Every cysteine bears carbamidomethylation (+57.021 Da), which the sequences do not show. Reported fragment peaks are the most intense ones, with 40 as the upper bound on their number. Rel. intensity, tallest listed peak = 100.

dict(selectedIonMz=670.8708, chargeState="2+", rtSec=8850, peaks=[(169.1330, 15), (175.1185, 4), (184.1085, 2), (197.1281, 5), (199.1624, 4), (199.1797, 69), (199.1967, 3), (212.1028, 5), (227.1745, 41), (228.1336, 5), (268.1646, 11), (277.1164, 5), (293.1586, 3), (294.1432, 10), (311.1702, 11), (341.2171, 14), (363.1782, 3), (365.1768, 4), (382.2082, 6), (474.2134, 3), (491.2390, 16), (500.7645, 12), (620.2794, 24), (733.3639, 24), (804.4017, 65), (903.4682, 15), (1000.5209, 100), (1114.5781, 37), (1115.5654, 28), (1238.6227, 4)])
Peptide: LINPVAIEQGMR, probability 99%
Modified residues: none | Monoisotopic mass: 1339.7282 Da | Share of listed intensity explained: 82% | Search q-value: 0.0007 | Observed mass: 1339.727 Da | Termini: one end was not made by the enzyme
Interpreted peaks: y_1 = 175.12; y_3 = 363.18; y_4 = 491.24; y_5 = 620.28; y_6 = 733.36; y_7 = 804.40; y_8 = 903.47; y_9 = 1000.52; y_9^2 = 500.76; b_2 = 227.17; b_3 = 341.22; y_4-NH3 = 474.21; a_2 = 199.18; int(PV-CO) = 169.13; int(NP-CO) = 184.11; int(PV) = 197.13; int(NP) = 212.10; int(IN) = 228.13; int(PVA) = 268.16; int(NPV) = 311.17; int(NPVA) = 382.21

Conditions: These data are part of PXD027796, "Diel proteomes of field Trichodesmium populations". Field populations of the nitrogen-fixing cyanobacterium Trichodesmium were sampled over a diel cycle in the subtropical Atlantic to follow day-night oscillations of the proteome. Colonies were collected in biological triplicate at several time points, and the study asks how photosynthesis and nitrogen fixation can occur together during the day. Experimental condition: organism: Trichodesmium; material: colonies of mixed morphology; setting: open ocean surface, subtropical Atlantic; extract: SDS protein extract, tryptic digest. Proteolysis: trypsin. The measurements were made on Q Exactive HF.